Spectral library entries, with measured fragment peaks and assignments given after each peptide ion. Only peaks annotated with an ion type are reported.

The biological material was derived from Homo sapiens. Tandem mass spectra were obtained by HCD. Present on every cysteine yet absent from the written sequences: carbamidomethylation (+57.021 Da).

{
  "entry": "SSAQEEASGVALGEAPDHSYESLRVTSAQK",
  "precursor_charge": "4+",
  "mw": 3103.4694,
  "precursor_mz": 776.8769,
  "mz_array": [101.071,102.055,110.071,129.102,130.086,136.076,147.113,157.061,175.071,228.097,228.133,244.129,258.108,329.143,374.165,387.152,503.208,658.989,659.319,720.358,753.383,772.383,801.397,825.085,859.423,868.089,894.952,895.452,911.115,959.470,987.978,1044.511,1080.034,1129.560,1201.589,1368.681],
  "intensity_array": [10.3,6.0,10.0,29.3,11.0,10.9,21.0,10.9,8.3,35.6,6.9,6.1,23.9,6.9,6.4,5.6,6.6,8.9,11.9,25.7,27.8,22.8,23.4,10.1,52.1,7.0,27.3,52.7,7.2,9.1,100.0,55.6,56.0,10.7,11.0,11.2],
  "annotation": ["Q immonium","E immonium","H immonium","y1-H2O","y1-NH3","Y immonium","y1","b2-H2O","b2","b3-H2O","internal GVA","internal SGV","internal GEA","internal AQE","b4","internal QEE","b5","y18^3","y18^3 13C","y20^3","y13^2","y22^3","y23^3","y24^3","y15^2","y25^3","y16^2","y16^2 13C","y26^3","y17^2","y18^2","y19^2","y20^2","y21^2","y23^2","y12"]
}
Match confidence: secure, 99%

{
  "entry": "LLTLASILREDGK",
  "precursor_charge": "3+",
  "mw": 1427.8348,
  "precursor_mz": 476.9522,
  "mz_array": [129.102,130.086,147.112,157.133,159.076,173.128,185.128,186.124,187.108,187.144,197.128,199.180,201.123,204.134,215.139,227.175,254.149,272.159,286.175,310.212,319.160,328.220,373.207,459.256,470.944,485.767,494.774,542.306,551.315,592.829,601.839,604.304,649.377,658.382,699.373,717.388,812.459,830.468,899.492,917.505,970.524,988.540,1101.626],
  "intensity_array": [12.4,5.2,8.8,3.1,1.8,2.4,2.3,2.3,3.0,100.0,8.5,93.9,5.5,34.9,47.4,27.0,5.2,2.0,8.0,7.0,5.4,2.7,2.0,9.6,2.6,2.2,33.5,2.3,20.8,5.9,46.6,8.2,8.4,7.8,3.4,17.2,1.8,15.3,7.0,37.7,7.3,64.0,2.5],
  "annotation": ["y1-H2O","y1-NH3","y1","internal LA-CO","internal AS","internal SI-CO","internal LA","y2-H2O","y2-NH3","internal LT-CO","internal LT-H2O","a2","internal SI","y2","internal LT","b2","internal LAS-H2O","internal LAS","internal TLA","b3-H2O","y3","b3","internal TLAS","y8^2","precursor-H2O^3","y9-H2O^2","y9^2","y10-H2O^2","y10^2","y11-H2O^2","y11^2","y5","y12-H2O^2","y12^2","y6-H2O","y6","y7-H2O","y7","y8-H2O","y8","y9-H2O","y9","y10"]
}
Match confidence: secure, 99%

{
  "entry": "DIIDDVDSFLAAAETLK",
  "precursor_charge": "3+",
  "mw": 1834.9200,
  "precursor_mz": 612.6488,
  "mz_array": [115.087,120.081,129.102,130.086,143.081,147.113,157.133,185.056,185.128,187.108,201.087,201.123,203.066,207.113,214.118,215.103,229.118,231.061,235.107,256.165,260.197,272.124,284.124,302.134,330.129,332.124,342.202,343.161,344.145,348.192,350.135,361.244,373.172,415.219,443.213,445.155,457.229,463.218,472.275,490.286,543.313,561.323,572.256,614.356,632.361,643.328,653.307,671.323,685.390,703.398,786.347,816.481,855.370,873.381,963.549,1002.443,1020.450,1050.582,1147.597,1165.609],
  "intensity_array": [3.3,39.2,4.3,3.7,5.6,8.0,4.0,2.9,3.6,5.9,3.4,100.0,3.7,3.8,2.3,4.3,36.0,5.4,2.6,1.6,7.9,2.8,7.6,9.0,8.1,5.5,6.5,2.3,20.2,2.1,3.2,17.1,4.5,6.0,4.0,7.0,3.4,3.2,4.5,12.0,1.9,32.2,7.3,2.1,55.7,2.3,1.6,7.9,3.7,87.5,2.6,29.4,5.1,6.2,6.4,3.2,3.2,7.1,1.7,11.1],
  "annotation": ["internal AA-CO","F immonium","y1-H2O","y1-NH3","internal AA","y1","internal LA-CO","internal DS-H2O","internal LA","internal DV-CO","internal AE","a2","internal DS","internal SF-CO","internal AAA","internal DV","b2","internal DD","internal SF","internal LAA","y2","internal AAE","internal VDS-H2O","internal VDS","internal DDV","internal DSF-H2O","b3","internal AAAE","internal IDD","internal SFL","internal DSF","y3","internal AAET","internal AETL","internal IDDV","internal DDVD","b4","internal DSFL","y4-H2O","y4","y5-H2O","y5","b5","y6-H2O","y6","a6","b6-H2O","b6","y7-H2O","y7","b7","y8","b8-H2O","b8","y9","b9-H2O","b9","y10","y11-H2O","y11"]
}
Match confidence: secure, 99%

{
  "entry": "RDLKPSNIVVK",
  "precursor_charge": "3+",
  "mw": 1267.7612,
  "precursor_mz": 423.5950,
  "mz_array": [129.103,130.087,147.113,157.098,185.093,185.165,200.139,202.083,213.160,228.135,228.171,242.186,246.182,255.109,272.136,281.125,297.156,299.136,305.689,315.166,327.203,340.198,345.250,357.224,367.208,368.198,378.735,385.220,397.712,406.225,412.220,414.234,453.762,454.256,458.334,462.768,496.289,503.791,511.289,512.301,513.315,572.378,610.354,641.398,659.410,738.451,756.462,794.421,811.446,1023.601],
  "intensity_array": [100.0,44.6,42.7,15.4,5.3,5.1,5.6,3.7,4.7,5.5,4.9,1.9,16.6,13.5,87.5,3.8,1.8,11.9,8.0,5.7,5.3,3.1,8.5,12.4,4.0,3.6,21.2,36.4,10.0,4.2,23.0,6.1,5.5,19.3,3.5,13.4,13.9,9.5,14.1,14.9,56.1,5.5,6.5,2.8,21.5,3.8,40.0,3.3,4.8,2.8],
  "annotation": ["y1-H2O","y1-NH3","y1","internal PS-CO","internal PS","internal IV-CO","internal NI-CO","internal SN","internal IV","internal NI","y2-H2O","internal LK","y2","b2-NH3","b2","internal PSN-H2O","internal SNI-H2O","internal PSN","b5^2","internal SNI","internal NIV","b6-H2O^2","y3","a3","b3-H2O","b3-NH3","y7^2","b3","b7-NH3^2","b7^2","internal PSNI","internal SNIV","b8-H2O^2","b8-NH3^2","y4","b8^2","b4-NH3","b9-NH3^2","internal PSNIV","b9^2","b4","y5","internal PSNIVV","y6-H2O","y6","y7-H2O","y7","b7-NH3","b7","b9"]
}
Match confidence: secure, 99%